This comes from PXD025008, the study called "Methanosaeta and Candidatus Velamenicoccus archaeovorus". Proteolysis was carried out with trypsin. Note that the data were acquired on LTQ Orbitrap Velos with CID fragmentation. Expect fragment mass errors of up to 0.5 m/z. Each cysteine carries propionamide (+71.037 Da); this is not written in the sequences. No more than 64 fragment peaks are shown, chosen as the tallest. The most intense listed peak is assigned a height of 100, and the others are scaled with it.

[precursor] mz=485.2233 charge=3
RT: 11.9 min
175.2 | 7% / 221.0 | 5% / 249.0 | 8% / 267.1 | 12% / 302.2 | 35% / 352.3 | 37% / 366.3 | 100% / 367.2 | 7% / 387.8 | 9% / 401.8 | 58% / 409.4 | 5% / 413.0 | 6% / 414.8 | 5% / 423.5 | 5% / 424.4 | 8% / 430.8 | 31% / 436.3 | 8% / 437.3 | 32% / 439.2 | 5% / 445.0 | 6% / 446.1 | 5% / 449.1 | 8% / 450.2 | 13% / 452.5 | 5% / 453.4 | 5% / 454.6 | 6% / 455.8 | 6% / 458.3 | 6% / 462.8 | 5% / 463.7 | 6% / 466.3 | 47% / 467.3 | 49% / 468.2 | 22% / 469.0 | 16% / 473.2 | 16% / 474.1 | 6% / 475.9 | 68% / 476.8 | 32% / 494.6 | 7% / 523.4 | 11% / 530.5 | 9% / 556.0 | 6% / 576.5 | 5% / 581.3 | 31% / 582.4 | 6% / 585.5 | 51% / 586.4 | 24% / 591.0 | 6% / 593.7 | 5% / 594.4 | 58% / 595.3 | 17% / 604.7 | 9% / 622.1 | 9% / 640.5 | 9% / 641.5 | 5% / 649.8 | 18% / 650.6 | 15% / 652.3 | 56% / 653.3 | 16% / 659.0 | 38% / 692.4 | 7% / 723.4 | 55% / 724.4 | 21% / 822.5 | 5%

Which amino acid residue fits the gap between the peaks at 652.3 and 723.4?
The gap comes to 71.1. The residue that fits is alanine (A), residue mass 71.0.

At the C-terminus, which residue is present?
Arginine, written R.

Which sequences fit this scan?
HEQGAAHAADGYAR
Conf.: confident

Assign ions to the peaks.
175.2 [y1], 267.1 [b2], 366.3 [b7^2+], 401.8 [b8^2+], 430.8 [y8^2+], 437.3 [b9^2+], 466.3 [y4], 523.4 [b11^2+ or b5], 530.5 [y11^2+], 581.3 [y5], 582.4 [y5 13C], 594.4 [b6 or y12^2+], 604.7 [b12^2+], 640.5 [b13^2+], 652.3 [y6], 653.3 [y6 13C], 659.0 [y13^2+], 723.4 [y7], 724.4 [y7 13C]

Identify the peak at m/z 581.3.
The identity of the m/z 581.3 peak is y5: the last 5 residues (DGYAR), charge 1+.

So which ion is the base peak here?
The ion b7^2+ gives the peak at m/z 366.3; it corresponds to the first 7 residues (HEQGAAH), charge 2+.

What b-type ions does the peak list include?
b2, b7, b8, b9, b12 and b13.

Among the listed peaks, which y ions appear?
y1, y4, y5, y6, y7, y8, y11 and y13.